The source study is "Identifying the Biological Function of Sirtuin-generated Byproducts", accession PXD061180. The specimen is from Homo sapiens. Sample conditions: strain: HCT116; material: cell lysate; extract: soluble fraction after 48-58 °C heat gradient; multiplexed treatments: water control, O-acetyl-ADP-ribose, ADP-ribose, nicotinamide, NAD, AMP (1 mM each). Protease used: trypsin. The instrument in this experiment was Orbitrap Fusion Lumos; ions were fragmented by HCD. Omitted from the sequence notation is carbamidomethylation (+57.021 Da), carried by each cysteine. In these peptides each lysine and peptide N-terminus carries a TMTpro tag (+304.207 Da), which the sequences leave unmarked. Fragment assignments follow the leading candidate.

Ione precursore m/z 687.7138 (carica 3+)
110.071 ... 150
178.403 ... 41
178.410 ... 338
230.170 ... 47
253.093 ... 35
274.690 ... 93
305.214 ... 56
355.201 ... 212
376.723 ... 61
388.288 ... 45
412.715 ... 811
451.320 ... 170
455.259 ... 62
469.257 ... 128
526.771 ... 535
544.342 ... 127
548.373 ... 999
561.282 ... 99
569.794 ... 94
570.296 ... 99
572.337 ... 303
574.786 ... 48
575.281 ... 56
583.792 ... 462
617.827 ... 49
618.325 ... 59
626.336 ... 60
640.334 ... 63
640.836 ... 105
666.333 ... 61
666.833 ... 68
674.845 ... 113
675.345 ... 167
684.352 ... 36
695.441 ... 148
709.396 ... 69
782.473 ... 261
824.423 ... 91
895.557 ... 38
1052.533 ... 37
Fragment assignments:
| m/z | ion |
|---|---|
| 451.320 | y1 |
| 548.373 | y2 |
| 274.690 | y2++ |
| 695.441 | y3 |
| 782.473 | y4 |
| 895.557 | y5 |
| 572.337 | b3 |
| 709.396 | b4 |
| 355.201 | b4++ |
| 824.423 | b5 |
| 412.715 | b5++ |
| 469.257 | b6++ |
| 1052.533 | b7 |
| 526.771 | b7++ |
| 583.792 | b8++ |
| 640.334 | b9++ |
| 574.786 | b8-H2O++ |
| 575.281 | b8-NH3++ |
| 674.845 | b10-H2O++ |
| 544.342 | a3 |
| 253.093 | int. HD |
| 110.071 | H immonium |
| 305.214 | whole tag |
| 675.345 | b10-H2O++ M+1 |
Top candidate: N[-17.0265]GIHDLDNISFPK (leaning, 70%) / anything else (doubtful, 30%)
Observed mass: 2060.120 Da